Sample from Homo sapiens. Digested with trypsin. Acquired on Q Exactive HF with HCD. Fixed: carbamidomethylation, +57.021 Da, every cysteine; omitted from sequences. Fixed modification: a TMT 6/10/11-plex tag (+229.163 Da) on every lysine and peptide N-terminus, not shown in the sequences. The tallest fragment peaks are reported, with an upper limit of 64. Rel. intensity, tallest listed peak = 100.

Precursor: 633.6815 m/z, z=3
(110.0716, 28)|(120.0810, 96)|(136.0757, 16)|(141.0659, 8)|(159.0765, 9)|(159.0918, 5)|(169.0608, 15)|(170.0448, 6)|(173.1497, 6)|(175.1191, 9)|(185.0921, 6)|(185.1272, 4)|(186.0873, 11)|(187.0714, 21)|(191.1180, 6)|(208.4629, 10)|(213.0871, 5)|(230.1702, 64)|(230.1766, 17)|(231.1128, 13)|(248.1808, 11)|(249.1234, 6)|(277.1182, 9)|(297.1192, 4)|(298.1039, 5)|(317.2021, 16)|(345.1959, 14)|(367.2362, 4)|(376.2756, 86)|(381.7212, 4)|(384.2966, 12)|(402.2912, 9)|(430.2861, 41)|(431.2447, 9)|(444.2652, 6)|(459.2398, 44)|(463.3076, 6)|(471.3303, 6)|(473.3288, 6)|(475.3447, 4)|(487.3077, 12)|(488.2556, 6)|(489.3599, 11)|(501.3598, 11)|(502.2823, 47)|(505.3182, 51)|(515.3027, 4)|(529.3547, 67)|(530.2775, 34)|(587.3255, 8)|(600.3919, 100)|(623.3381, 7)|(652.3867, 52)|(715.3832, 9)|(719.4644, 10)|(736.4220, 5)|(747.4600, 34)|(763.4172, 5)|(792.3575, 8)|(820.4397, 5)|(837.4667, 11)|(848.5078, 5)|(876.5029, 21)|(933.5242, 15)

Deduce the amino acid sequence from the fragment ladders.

The 3+ precursor ion, m/z 633.6815, has neutral mass 1898.023 Da.

Here is the y series, read from the C-terminus and starting from water plus a proton (19.018):
y1 376.2756: +357.2578 = K(+229.16)
y2 505.3182: +129.0426 = E
y3 652.3867: +147.0685 = F
y5 837.4667: +185.0800 = a gap (could be A + N, or G + Q, in either order)
The whole peptide (MH+) lies 1061.56 above the last y ion, matching residues not identified by this step

From a start of one proton (1.007), the b ions read from the N-terminal end:
b1 317.2021: +316.1948 = S with the terminal +229.16
b2 430.2861: +113.0840 = L/I
b3 529.3547: +99.0686 = V
b4 600.3919: +71.0372 = A
b5 747.4600: +147.0681 = F
b6 876.5029: +129.0429 = E
b7 933.5242: +57.0213 = G

The complement of y 837.4667 lies 129.05 from b 933.5242: E

So far the sequence reads SLVAFEGE{185.0800}FEK, with masses in place of the unread parts. L = Leu or Ile.

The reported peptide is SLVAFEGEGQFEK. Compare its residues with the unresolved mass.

GQ accounts for the 185.0800 gap (calc. 185.080).
The whole peptide comes to 1898.019 Da, against 1898.023 measured.

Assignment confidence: confident, 99%
Peak assignments: b4 = 600.3919, immonium F = 120.0810, y1 = 376.2756, b3 = 529.3547, intact tag = 230.1702, y3 = 652.3867, y2 = 505.3182, b2 = 430.2861, b5 = 747.4600, int(EG) = 187.0714, b6 = 876.5029, b1 = 317.2021, b7 = 933.5242, int(EG-H2O) = 169.0608, y2-H2O = 487.3077, int(GQ) = 186.0873, y5 = 837.4667, a3 = 501.3598, a5 = 719.4644, a2 = 402.2912, int(FE) = 277.1182, int(EG-CO) = 159.0765, int(FE-CO) = 249.1234, a6 = 848.5078, y4-NH3 = 763.4172, y5-NH3 = 820.4397, y4-H2O²⁺ = 381.7212